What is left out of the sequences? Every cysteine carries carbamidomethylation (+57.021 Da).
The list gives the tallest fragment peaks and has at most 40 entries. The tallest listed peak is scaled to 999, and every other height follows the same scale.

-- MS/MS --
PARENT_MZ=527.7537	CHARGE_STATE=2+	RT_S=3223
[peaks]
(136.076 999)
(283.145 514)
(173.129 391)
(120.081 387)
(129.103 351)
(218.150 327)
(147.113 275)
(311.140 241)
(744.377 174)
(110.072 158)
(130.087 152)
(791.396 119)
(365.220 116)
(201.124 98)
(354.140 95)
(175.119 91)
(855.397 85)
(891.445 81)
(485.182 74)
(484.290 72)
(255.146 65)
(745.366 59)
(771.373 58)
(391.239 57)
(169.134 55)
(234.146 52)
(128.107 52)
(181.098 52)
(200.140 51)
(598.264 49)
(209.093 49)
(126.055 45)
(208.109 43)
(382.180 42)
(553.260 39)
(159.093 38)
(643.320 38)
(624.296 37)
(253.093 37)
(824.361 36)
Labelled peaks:
imm H	110.072
imm F	120.081
y(1)-H2O	129.103
y(1)-NH3	130.087
imm Y	136.076
y(1)	147.113
internal-DH	253.093
a(2)	283.145
b(2)	311.140
internal-TDH	354.140
y(3)	391.239
internal-TDHM	485.182
y(5)	643.320
y(6)	744.377
y(7)	891.445
Plausible peptides:
1) YFTDHMLK [99%]
Modified residues: none
Formula: C49H71N11O13S
Calculated monoisotopic mass: 1053.4954 Da
Share of listed intensity explained: 63%
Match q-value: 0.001
Source protein: Branched-chain-amino-acid aminotransferase (101736408, A0A8R1WL38)
Protein positions: 91-98
Protein's organism: Bombyx mori
Measured neutral mass: 1053.493 Da

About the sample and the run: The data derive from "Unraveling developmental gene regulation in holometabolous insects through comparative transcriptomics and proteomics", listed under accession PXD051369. Origin (species): Bombyx mori. Recorded for this sample: material: whole animal; time: pupa, day 3 post-pupation; stage: pupa. Peptides were produced with trypsin as the protease. Fragment spectra were generated by HCD and measured on Orbitrap Exploris 480.